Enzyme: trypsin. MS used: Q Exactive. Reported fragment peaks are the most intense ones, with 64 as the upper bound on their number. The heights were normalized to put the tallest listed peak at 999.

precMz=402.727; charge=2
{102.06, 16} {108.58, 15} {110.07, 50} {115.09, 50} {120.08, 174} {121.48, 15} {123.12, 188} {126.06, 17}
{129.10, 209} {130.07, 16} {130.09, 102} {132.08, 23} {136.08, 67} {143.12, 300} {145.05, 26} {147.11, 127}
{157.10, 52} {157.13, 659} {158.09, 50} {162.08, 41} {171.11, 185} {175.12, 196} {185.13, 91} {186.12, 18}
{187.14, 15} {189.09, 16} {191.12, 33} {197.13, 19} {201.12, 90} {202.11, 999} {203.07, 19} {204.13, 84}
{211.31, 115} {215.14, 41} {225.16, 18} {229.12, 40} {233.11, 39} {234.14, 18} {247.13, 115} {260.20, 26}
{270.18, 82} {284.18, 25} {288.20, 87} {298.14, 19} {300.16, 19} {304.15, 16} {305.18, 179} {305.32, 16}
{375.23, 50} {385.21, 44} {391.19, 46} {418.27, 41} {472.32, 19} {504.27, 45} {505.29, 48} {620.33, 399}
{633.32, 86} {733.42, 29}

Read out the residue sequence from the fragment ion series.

The precursor ion at m/z 402.727 carries charge 2+, so its neutral mass is 803.439 Da.

y series, C-terminal end first, starting from the mass of water plus a proton (19.018):
y1 147.11: +128.09 = K
y2 204.13: +57.02 = G
y3 305.18: +101.05 = T
y4 418.27: +113.09 = L/I
y5 505.29: +87.02 = S
y6 620.33: +115.04 = maybe D
The gap from the last y ion to the whole peptide (MH+) is 184.12, which corresponds to maybe A + L/I; order not shown

b ladder, starting at 1.007 for a proton, read from the N-terminus:
b2 185.13: +184.12 = maybe A + L/I; order not shown
b3 300.16: +115.03 = maybe D

Sequence with mass gaps: <gap 184.12><gap 115.03>SLTGK. Read L as L or I.

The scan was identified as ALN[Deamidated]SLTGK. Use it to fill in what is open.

Gap 184.12 -> AL (184.121)
Gap 115.03 -> N[Deamidated] (115.027)
Total: 803.439 Da calculated, 803.439 Da from the precursor.

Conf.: confident, 99%
Interpreted peaks:
y1-18 129.10
y1-17 130.09
y1 147.11
a2 157.13
b2 185.13
y2-18 186.12
y4-17(2+) 201.12
y2 204.13
b3 300.16
y3 305.18
y4 418.27
y5 505.29
y6 620.33